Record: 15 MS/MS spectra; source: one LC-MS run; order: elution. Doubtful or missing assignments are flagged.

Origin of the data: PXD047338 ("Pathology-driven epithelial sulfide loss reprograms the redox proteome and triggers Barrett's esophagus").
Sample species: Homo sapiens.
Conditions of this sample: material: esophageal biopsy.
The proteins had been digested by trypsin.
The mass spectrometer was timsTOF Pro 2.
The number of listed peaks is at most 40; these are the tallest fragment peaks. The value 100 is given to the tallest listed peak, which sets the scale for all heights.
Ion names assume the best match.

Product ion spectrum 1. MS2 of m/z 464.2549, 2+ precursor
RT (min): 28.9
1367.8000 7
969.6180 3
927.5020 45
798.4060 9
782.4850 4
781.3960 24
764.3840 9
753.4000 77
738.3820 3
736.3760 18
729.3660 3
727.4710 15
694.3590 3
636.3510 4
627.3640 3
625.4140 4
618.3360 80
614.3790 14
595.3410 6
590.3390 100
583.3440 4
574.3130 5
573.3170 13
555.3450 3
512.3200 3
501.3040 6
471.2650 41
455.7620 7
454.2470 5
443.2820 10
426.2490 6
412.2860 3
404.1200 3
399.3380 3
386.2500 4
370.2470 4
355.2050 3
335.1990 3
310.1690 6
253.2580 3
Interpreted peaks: 471.2650 is b5, 618.3360 is b6 +F, 781.3960 is b7 +Y, 753.4000 is y7-H2O, 454.2470 is b5-NH3, 764.3840 is b7-NH3, 590.3390 is a6, 927.5020 is parent
Rank 1: RGSLGFYK
Probability correct: 85%
PTMs: none
Intensity explained: 67%
Backbone bonds with an ion: 3 of 7
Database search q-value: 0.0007
Residues the ladder does not order: R1-G5

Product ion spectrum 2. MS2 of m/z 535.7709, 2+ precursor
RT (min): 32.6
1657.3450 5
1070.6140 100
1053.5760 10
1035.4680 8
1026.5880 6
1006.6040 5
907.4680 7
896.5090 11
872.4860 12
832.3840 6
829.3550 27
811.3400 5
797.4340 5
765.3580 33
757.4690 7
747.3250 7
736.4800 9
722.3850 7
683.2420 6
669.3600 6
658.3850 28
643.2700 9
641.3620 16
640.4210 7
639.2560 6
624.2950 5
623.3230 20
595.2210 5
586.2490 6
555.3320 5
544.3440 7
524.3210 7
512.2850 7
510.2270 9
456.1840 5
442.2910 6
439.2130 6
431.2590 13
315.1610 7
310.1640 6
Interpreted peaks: 439.2130 is y3 +EYK, 586.2490 is y4 +M[Oxidation], 643.2700 is y5 +G, 829.3550 is y6 +W, 765.3580 is y6-CH4SO, 811.3400 is y6-H2O
Rank 1: LKWGM[Oxidation]EYK
Probability correct: 90%
PTMs: oxidation on M5
Intensity explained: 19%
Backbone bonds with an ion: 4 of 7
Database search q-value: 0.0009
Residues the ladder does not order: L1-K2, E6-K8
Likely interfering peptide: QADVNLVNAK, 2+, precursor 536.29. Ions: 431.2590 is y4, 544.3440 is y5, 658.3850 is y6, 872.4860 is y8

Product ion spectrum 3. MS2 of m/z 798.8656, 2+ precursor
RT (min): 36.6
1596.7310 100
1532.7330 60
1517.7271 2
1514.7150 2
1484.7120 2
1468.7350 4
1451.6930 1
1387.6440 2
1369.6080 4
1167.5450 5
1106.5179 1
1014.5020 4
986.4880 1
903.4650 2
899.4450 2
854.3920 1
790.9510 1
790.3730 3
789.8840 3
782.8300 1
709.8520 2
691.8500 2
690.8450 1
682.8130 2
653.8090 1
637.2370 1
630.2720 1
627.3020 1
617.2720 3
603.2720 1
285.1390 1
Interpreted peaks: 854.3920 is y7, 1369.6080 is y12, 630.2720 is b6, 899.4450 is b8 +IR, 1014.5020 is b9 +D, 903.4650 is y8-CH4SO, 986.4880 is a9, 790.3730 is parent-NH3^2+, 1596.7310 is parent
Rank 1: NLGESEIRDAM[Oxidation]M[Oxidation]AK
Probability correct: 90%
PTMs: oxidation on M11 and oxidation on M12
Intensity explained: 55%
Backbone bonds with an ion: 5 of 13
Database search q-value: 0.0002
Residues the ladder does not order: N1-L2, G3-E6, A10-K14

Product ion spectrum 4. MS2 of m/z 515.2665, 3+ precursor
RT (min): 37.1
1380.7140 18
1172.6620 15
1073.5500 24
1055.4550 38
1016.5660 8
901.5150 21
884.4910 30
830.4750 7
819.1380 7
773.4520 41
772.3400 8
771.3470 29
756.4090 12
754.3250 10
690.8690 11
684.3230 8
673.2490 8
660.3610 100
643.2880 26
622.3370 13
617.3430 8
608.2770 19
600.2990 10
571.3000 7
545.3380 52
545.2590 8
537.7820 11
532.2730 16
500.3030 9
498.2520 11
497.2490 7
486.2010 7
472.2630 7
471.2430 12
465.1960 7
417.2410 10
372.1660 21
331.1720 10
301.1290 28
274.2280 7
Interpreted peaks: 545.3380 is y4, 660.3610 is y5 +D, 773.4520 is y6 +L, 901.5150 is y7 +Q, 1073.5500 is y9 +GD, 622.3370 is y11^2+ +AV, 1380.7140 is y12 +H, 690.8690 is y12^2+, 301.1290 is b2 +YH, 372.1660 is b3 +A, 471.2430 is b4 +V, 643.2880 is b6 +GD, 771.3470 is b7 +Q, 884.4910 is y7-NH3, 754.3250 is b7-NH3
Rank 1: YHAVGDQLDLREK
Probability correct: 99%
PTMs: none
Intensity explained: 62%
Backbone bonds with an ion: 8 of 12
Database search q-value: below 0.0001
Residues the ladder does not order: G5-D6, L10-K13

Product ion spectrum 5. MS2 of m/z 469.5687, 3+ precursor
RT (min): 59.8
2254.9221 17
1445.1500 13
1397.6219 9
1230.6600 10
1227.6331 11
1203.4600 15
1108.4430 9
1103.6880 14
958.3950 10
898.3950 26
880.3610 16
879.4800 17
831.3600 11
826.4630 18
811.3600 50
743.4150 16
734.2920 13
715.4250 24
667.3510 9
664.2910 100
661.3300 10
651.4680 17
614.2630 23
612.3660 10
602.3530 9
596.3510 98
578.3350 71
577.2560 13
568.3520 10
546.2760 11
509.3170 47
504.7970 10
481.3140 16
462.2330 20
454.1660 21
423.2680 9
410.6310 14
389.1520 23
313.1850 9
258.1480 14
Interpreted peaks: 462.2330 is y3 +WEK, 577.2560 is y4 +D, 664.2910 is y5 +S, 811.3600 is y6 +F, 898.3950 is y7 +S, 509.3170 is b5, 596.3510 is b6 +S, 743.4150 is b7 +F, 258.1480 is y2-H2O, 578.3350 is b6-H2O, 568.3520 is a6, 715.4250 is a7
Rank 1: GVRPVSFSDWEK
Probability correct: 90%
PTMs: none
Intensity explained: 57%
Backbone bonds with an ion: 5 of 11
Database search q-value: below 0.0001
Residues the ladder does not order: G1-V5, W10-K12

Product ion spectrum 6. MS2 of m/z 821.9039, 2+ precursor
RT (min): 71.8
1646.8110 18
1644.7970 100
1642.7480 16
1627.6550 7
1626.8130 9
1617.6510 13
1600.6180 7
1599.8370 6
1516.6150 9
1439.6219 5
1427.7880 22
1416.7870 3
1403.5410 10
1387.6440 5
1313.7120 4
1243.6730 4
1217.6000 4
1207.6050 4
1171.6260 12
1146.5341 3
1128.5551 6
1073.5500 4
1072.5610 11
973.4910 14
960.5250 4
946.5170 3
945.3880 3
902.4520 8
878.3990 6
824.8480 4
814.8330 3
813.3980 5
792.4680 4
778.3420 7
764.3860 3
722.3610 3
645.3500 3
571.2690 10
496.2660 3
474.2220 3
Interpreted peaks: 645.3500 is y5, 902.4520 is y7 +EQ, 973.4910 is y8 +A, 1072.5610 is y9 +V, 1171.6260 is y10 +V, 1313.7120 is y12 +AA, 571.2690 is b6, 813.3980 is parent-NH3^2+
Rank 1: AEEAAVVAEQEDLLR
Probability correct: 90%
PTMs: none
Intensity explained: 18%
Backbone bonds with an ion: 6 of 14
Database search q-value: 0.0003
Residues the ladder does not order: A1-E3, E9-Q10, E11-R15

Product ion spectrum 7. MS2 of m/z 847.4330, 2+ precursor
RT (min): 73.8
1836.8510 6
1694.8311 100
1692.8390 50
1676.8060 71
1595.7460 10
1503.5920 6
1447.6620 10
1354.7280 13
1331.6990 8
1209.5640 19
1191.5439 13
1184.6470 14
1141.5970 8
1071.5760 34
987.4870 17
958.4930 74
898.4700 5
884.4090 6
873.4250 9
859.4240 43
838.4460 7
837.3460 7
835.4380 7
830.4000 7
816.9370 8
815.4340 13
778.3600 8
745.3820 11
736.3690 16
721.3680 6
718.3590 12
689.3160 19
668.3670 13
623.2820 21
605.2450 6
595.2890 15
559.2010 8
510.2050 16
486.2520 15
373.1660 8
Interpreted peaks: 745.3820 is y6, 859.4240 is y7 +N, 958.4930 is y8 +V, 1071.5760 is y9 +I, 1184.6470 is y10 +L, 1331.6990 is y11 +M[Oxidation], 510.2050 is b4, 623.2820 is b5 +L, 736.3690 is b6 +I, 835.4380 is b7 +V, 721.3680 is y12-H2O^2+, 718.3590 is b6-H2O, 595.2890 is a5, 815.4340 is parent-CH4SO^2+
Rank 1: FSQM[Oxidation]LIVNEELQAR
Probability correct: 90%
PTMs: oxidation on M4
Intensity explained: 39%
Backbone bonds with an ion: 6 of 13
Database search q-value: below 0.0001
Residues the ladder does not order: F1-Q3, E9-R14

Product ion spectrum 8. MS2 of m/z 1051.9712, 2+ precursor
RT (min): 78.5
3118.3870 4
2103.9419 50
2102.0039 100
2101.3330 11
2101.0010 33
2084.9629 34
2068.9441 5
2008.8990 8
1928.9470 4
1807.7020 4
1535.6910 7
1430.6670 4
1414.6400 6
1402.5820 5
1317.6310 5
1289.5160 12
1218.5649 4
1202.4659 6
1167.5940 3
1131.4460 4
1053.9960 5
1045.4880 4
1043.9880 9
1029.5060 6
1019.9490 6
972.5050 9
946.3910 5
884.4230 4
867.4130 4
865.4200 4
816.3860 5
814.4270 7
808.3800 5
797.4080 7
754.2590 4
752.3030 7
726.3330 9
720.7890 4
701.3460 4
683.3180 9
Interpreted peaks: 726.3330 is y5, 1131.4460 is y8 +M[Oxidation]EE, 1202.4659 is y9 +A, 1289.5160 is y10 +S, 1402.5820 is y11 +L, 701.3460 is b7, 814.4270 is b8 +L, 972.5050 is b10 +SA, 797.4080 is b8-NH3, 884.4230 is b9-NH3
Rank 1: TLNASDVLSAM[Oxidation]EEM[Oxidation]EFQR
Probability correct: 90%
PTMs: oxidation on M11 and oxidation on M14
Intensity explained: 16%
Backbone bonds with an ion: 5 of 17
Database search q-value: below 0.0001
Residues the ladder does not order: T1-V7, M11-E13, M14-R18

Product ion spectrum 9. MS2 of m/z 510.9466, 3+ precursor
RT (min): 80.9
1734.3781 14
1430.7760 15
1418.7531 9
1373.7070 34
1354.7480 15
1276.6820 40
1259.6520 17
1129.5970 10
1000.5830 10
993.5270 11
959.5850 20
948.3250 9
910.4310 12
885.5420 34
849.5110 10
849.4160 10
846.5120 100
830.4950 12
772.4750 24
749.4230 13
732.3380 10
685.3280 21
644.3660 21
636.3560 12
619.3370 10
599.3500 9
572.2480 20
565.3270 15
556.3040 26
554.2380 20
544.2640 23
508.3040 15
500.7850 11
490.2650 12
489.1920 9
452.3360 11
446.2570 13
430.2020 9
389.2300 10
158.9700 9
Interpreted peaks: 508.3040 is y4, 636.3560 is y5 +Q, 846.5120 is y7 +PI, 959.5850 is y8 +L, 572.2480 is b5, 685.3280 is b6 +L, 619.3370 is y5-NH3, 554.2380 is b5-H2O, 490.2650 is QIFT internal, 599.3500 is PIQIF internal
Rank 1: LM[Oxidation]SSHLPIQIFTK
Probability correct: 90%
PTMs: oxidation on M2
Intensity explained: 34%
Backbone bonds with an ion: 4 of 12
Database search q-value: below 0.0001
Residues the ladder does not order: L1-H5, P7-I8, I10-K13

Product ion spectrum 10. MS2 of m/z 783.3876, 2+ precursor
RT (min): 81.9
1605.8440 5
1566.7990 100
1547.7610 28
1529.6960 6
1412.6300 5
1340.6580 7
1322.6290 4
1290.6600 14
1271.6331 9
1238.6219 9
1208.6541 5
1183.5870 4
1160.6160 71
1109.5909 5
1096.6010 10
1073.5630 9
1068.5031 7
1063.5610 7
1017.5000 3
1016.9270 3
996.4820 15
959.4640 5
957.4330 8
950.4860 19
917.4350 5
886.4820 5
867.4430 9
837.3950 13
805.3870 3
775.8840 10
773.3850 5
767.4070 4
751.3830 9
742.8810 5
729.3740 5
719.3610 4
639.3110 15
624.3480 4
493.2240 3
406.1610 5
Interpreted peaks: 837.3950 is y6, 950.4860 is y7 +L, 1063.5610 is y8 +L, 1160.6160 is y9 +P, 406.1610 is b3 +EFE, 886.4820 is y7-CH4SO, 624.3480 is PLLNW internal
Rank 1: EFEPLLNWM[Oxidation]KDK
Probability correct: 90%
PTMs: oxidation on M9
Intensity explained: 27%
Backbone bonds with an ion: 4 of 11
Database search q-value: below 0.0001
Residues the ladder does not order: E1-E3, N7-K12

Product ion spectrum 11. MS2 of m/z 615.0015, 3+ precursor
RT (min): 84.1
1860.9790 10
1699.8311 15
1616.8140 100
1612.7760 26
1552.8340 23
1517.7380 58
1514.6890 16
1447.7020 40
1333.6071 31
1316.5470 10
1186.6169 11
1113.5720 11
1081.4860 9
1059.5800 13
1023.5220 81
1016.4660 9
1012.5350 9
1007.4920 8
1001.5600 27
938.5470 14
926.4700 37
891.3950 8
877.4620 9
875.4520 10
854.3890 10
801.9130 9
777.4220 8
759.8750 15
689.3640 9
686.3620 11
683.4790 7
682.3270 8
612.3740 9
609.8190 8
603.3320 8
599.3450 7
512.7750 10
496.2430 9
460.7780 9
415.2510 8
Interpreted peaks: 926.4700 is y7, 1023.5220 is y8 +P, 1517.7380 is y12, 1616.8140 is y13 +V
Rank 1: LIVALM[Oxidation]YPPYRYEAK
Probability correct: 90%
PTMs: oxidation on M6
Intensity explained: 38%
Backbone bonds with an ion: 4 of 14
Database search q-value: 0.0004
Residues the ladder does not order: A4-Y7, P9-K15

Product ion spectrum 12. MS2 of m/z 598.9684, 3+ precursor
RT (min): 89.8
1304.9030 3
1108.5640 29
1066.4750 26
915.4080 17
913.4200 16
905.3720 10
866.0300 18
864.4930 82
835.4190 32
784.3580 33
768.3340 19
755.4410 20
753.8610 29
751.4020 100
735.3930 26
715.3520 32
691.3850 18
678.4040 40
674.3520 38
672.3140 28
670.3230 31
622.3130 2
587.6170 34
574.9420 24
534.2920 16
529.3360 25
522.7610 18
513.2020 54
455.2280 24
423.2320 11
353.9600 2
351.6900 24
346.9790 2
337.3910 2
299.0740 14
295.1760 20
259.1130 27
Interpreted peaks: 423.2320 is y3 +TFR, 751.4020 is y6 +TNL, 864.4930 is y7 +I, 455.2280 is b3 +KYY, 670.3230 is b5 +TN, 784.3580 is b6 +N, 522.7610 is b8^2+ +FI, 1108.5640 is y9-NH3, 913.4200 is b7-H2O
Rank 1: KYYTNNFITNLTFR
Probability correct: 90%
PTMs: none
Intensity explained: 36%
Backbone bonds with an ion: 6 of 13
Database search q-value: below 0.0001
Residues the ladder does not order: K1-Y3, T4-N5, T9-L11, T12-R14

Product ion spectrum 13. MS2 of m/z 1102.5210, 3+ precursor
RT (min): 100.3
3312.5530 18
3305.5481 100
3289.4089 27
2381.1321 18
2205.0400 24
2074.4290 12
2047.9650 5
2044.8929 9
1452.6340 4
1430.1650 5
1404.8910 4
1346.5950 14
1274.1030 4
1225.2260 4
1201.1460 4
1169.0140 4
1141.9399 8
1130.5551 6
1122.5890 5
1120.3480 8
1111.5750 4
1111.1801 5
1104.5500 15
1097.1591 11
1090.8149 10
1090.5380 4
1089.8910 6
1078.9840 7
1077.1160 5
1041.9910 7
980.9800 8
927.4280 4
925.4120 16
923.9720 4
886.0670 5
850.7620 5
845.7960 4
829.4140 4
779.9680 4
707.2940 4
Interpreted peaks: 1346.5950 is y12, 2381.1321 is y23, 1430.1650 is y27^2+, 925.4120 is b8, 3305.5481 is parent
Rank 1: KFGNSEFDPPGPNVATTTVSDDVSM[Oxidation]TFITSK
Probability correct: 60%

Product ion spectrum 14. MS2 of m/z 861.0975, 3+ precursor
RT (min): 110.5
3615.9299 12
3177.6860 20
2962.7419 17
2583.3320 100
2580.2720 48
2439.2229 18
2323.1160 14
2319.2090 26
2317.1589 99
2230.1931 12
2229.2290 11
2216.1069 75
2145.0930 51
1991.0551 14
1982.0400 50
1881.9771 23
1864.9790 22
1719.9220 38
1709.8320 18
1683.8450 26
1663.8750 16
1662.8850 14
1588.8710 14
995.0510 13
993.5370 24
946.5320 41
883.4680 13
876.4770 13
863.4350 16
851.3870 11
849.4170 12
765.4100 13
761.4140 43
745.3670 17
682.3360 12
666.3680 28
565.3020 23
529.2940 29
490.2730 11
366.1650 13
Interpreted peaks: 529.2940 is y5, 666.3680 is y6 +H, 993.5370 is y9 +EVV, 1982.0400 is y18, 2145.0930 is y19 +Y, 2216.1069 is y20 +A, 2317.1589 is y21 +T, 366.1650 is b3 +TYT, 1864.9790 is y17-H2O
Rank 1: TYTAYVDLEKDFAAEVVHPGDLK
Probability correct: 90%
PTMs: none
Intensity explained: 37%
Backbone bonds with an ion: 7 of 22
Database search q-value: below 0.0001
Residues the ladder does not order: T1-Y2, V6-A14, E15-V17, P19-K23

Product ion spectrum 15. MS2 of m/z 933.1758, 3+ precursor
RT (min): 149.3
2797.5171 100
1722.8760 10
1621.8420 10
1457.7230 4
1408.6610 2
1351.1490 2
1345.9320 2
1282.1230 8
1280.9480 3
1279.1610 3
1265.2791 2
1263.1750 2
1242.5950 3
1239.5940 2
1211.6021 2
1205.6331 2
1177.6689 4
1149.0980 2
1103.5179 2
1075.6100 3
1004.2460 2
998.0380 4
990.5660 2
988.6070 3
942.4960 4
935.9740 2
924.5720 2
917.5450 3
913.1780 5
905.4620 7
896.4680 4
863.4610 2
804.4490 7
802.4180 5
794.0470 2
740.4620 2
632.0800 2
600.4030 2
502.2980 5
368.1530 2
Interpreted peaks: 600.4030 is y6, 804.4490 is y8 +GM[Oxidation], 917.5450 is y9 +L, 1075.6100 is y11 +SA, 1211.6021 is b10, 1621.8420 is b14, 1722.8760 is b15 +T, 905.4620 is b16^2+ +S, 1149.0980 is b21^2+, 1205.6331 is b22^2+ +L, 740.4620 is y8-CH4SO, 802.4180 is b14-H2O^2+, 896.4680 is b16-H2O^2+
Rank 1: KSKENNIFYSPISITSALGM[Oxidation]VLLGAK
Probability correct: 90%
PTMs: oxidation on M20
Intensity explained: 25%
Backbone bonds with an ion: 9 of 25
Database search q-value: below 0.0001
Residues the ladder does not order: K1-S10, P11-I14, G19-M20, L23-K26